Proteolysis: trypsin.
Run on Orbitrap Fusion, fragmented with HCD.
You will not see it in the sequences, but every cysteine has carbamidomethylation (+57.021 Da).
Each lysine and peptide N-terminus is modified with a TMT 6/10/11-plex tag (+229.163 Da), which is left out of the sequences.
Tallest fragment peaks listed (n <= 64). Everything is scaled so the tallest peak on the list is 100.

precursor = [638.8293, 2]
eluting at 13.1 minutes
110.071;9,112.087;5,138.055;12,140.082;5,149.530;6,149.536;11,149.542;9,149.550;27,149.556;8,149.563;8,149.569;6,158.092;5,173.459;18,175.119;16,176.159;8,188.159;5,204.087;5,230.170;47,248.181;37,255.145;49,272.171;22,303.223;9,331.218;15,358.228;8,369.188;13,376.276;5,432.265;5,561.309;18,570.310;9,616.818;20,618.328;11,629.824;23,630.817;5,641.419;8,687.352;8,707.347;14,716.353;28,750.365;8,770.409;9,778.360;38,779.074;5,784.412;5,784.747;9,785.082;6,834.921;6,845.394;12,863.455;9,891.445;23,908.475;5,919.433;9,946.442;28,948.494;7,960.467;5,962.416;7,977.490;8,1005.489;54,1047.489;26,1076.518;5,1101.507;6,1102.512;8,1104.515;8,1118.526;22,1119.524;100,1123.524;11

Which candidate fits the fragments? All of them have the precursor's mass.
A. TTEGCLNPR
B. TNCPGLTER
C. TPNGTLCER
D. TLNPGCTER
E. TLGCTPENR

Best fit: A

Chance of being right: 99%
Annotation: 112.087 immonium R-NH3 | 158.092 y1-NH3 | 175.119 y1 | 230.170 tag ion | 255.145 y2-NH3 | 272.171 y2 | 303.223 a1 | 331.218 b1 | 369.188 y3-NH3 | 432.265 b2 | 561.309 b3 | 618.328 b4 | 629.824 precursor-H2O 2+ | 716.353 y6 | 750.365 a5 | 778.360 b5 | 845.394 y7 | 863.455 a6 | 891.445 b6 | 946.442 y8 | 977.490 a7 | 1005.489 b7